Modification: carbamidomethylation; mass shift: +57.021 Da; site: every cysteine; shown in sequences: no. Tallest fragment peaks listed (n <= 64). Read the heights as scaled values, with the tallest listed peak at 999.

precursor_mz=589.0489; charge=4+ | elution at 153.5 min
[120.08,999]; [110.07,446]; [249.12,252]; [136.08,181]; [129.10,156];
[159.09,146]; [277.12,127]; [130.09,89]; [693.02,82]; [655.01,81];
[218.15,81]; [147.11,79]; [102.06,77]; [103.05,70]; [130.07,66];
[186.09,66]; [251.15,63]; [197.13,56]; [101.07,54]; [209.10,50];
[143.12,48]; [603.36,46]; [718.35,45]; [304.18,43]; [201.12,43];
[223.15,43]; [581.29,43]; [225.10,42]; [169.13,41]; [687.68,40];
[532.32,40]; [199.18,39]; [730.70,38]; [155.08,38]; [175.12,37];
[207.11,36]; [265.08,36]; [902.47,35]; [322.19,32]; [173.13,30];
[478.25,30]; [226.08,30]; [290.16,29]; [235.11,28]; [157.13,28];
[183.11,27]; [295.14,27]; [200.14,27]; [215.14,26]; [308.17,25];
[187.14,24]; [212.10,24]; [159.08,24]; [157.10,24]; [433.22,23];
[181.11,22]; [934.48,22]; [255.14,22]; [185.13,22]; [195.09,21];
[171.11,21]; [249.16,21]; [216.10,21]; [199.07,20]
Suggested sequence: FENPSQLHALWQALHSFEAK
Posterior probability: 90%
PTMs: none | Molecular formula: C109H157N29O30 | Mass error: +0.6 ppm | Backbone bonds with an ion: 7 of 19 | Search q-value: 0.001 | Residues the ladder does not order: F1-E2, P4-Q12, A13-L14, S16-E18
Annotation:
| m/z | ion |
|---|---|
| 147.11 | y1 |
| 218.15 | y2 |
| 581.29 | y5 |
| 718.35 | y6 |
| 902.47 | y8 |
| 655.01 | y17+++ |
| 693.02 | y18+++ |
| 277.12 | b2 |
| 129.10 | y1-H2O |
| 130.09 | y1-NH3 |
| 200.14 | y2-H2O |
| 201.12 | y2-NH3 |
| 249.12 | a2 |
| 157.13 | AL-CO internal |
| 181.11 | HA-CO internal |
| 185.13 | AL internal |
| 207.11 | SF-CO internal |
| 209.10 | HA internal |
| 212.10 | NP internal |
| 216.10 | SQ internal |
| 223.15 | LH-CO internal |
| 225.10 | HS internal |
| 235.11 | SF internal |
| 251.15 | LH internal |
| 322.19 | LHA internal |
| 101.07 | Q immonium |
| 102.06 | E immonium |
| 110.07 | H immonium |
| 120.08 | F immonium |
| 159.09 | W immonium |

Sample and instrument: Species sampled: Brugia malayi. Experimental condition: material: microfilariae; time: microfilariae; treatment: PNGase F deglycosylation in 18O water; extract: total tryptic peptides (no enrichment). Proteolytic enzyme: trypsin. Fragment spectra were generated by HCD and measured on Q Exactive.